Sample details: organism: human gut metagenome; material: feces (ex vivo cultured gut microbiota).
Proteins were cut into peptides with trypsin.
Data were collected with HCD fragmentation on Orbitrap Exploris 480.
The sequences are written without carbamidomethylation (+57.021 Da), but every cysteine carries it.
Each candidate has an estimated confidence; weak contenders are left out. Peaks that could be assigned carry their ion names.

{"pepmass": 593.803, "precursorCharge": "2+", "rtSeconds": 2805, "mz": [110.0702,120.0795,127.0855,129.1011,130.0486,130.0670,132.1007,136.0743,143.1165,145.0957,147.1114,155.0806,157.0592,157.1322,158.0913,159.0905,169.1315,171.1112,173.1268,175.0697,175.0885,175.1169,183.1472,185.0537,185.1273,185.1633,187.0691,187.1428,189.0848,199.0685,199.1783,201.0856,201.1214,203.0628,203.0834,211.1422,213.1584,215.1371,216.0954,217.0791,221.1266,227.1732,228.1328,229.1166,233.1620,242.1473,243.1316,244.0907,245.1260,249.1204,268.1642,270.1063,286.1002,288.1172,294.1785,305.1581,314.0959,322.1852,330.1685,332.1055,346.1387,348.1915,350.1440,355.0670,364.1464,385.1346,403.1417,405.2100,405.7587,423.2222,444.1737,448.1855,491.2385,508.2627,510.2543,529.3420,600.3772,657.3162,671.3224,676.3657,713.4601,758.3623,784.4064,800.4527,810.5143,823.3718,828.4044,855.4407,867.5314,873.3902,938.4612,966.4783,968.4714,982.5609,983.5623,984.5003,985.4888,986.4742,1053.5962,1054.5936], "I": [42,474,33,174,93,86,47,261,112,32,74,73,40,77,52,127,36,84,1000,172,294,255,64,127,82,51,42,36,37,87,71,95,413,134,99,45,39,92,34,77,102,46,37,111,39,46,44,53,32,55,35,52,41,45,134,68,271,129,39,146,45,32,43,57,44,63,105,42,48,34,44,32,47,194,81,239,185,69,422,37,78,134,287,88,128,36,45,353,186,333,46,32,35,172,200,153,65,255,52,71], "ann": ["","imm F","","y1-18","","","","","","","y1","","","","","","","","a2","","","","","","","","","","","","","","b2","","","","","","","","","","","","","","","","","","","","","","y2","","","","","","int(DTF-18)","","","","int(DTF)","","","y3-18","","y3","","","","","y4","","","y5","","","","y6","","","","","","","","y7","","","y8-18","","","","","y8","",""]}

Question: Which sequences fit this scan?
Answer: SLIDTFSEFK, 0.99

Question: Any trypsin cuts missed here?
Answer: No missed cleavages.

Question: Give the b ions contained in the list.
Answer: b2.

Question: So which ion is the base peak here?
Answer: It is a2 at m/z 173.1268: the first 2 residues (SL), charge 1+, minus CO.

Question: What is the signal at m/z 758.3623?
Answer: The ion observed at m/z 758.3623 is y6. It represents the last 6 residues (TFSEFK), charge 1+.